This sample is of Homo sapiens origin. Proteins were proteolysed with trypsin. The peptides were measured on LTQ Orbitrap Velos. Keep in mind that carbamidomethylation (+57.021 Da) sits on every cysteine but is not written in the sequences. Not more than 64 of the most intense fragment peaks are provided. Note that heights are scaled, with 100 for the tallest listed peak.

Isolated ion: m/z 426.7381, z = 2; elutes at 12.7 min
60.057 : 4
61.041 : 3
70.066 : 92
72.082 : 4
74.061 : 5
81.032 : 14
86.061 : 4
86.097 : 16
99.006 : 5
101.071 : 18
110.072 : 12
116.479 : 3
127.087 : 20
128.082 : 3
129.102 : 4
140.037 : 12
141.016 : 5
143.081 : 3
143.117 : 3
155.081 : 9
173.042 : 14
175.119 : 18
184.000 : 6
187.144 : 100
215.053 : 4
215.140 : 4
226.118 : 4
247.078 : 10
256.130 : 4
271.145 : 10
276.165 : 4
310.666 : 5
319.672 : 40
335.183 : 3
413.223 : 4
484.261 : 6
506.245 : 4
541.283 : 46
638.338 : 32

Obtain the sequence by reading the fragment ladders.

The precursor appears at m/z 426.7381 with charge 2+; its neutral mass is 851.462 Da.

y series (read from the C-terminus; start 19.018, water plus a proton):
y1 175.119: +156.101 = R
y2 276.165: +101.046 = T
y3 413.223: +137.058 = H
y4 484.261: +71.038 = A
y5 541.283: +57.022 = G
y6 638.338: +97.055 = P
Remaining mass between the last y ion and MH+: 214.13 = tentatively L/I + T, order unknown

Result: <gap 214.13>PGAHTR, incomplete where a mass is shown.

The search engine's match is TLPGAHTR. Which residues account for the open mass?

- TL: calculated 214.132, observed 214.13
The whole peptide comes to 851.461 Da, against 851.462 measured.

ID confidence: secure, 99%
What each peak is: [(187.14, "a2"), (70.07, "P immonium"), (541.28, "y5"), (319.67, "y6(2+)"), (638.34, "y6"), (127.09, "internal-PG-28"), (175.12, "y1"), (86.10, "L/I immonium"), (110.07, "H immonium"), (271.15, "y5(2+)"), (155.08, "internal-PG"), (484.26, "y4"), (74.06, "a1"), (310.67, "y6-18(2+)"), (226.12, "internal-PGA"), (413.22, "y3"), (276.17, "y2"), (215.14, "b2")]